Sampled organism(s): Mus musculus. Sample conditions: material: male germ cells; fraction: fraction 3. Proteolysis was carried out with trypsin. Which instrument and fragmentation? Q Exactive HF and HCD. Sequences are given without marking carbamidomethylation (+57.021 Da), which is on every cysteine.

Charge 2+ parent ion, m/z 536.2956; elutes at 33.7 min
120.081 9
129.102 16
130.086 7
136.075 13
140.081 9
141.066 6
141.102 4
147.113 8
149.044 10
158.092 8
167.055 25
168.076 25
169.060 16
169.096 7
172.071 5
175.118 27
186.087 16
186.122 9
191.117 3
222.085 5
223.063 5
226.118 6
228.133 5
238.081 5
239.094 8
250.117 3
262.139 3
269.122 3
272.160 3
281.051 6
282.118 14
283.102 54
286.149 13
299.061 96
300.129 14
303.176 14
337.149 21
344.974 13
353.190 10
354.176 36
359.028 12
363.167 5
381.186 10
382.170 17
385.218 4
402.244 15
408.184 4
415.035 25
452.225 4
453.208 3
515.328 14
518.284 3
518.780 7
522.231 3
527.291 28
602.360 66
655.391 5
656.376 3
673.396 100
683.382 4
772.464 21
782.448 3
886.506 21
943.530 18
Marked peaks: y1+ at 175.118; y2+ at 303.176; y3+ at 402.244; y4+ at 515.328; y5+ at 602.360; y6+ at 673.396; y7+ at 772.464; y8+ at 886.506; y9+ at 943.530; b2+ at 186.087; b3+ at 300.129; y2-NH3+ at 286.149; y3-NH3+ at 385.218; y6-H2O+ at 655.391; y6-NH3+ at 656.376; b2-H2O+ at 168.076; b2-NH3+ at 169.060; b3-H2O+ at 282.118; b3-NH3+ at 283.102; b4-H2O+ at 381.186; b4-NH3+ at 382.170; b5-H2O+ at 452.225; b5-NH3+ at 453.208; a2+ at 158.092; prec-H2O++ at 527.291; internal GN at 172.071; internal VQ at 228.133; internal ASL at 272.160
Peptide: QGNVASLVQR
Certainty: high
Mods: none | Chemical formula: C44H78N16O15 | Explained intensity: 57% | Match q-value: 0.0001 | From protein: CD2-associated protein (Cd2ap, Q9JLQ0) | Observed mass: 1070.577 Da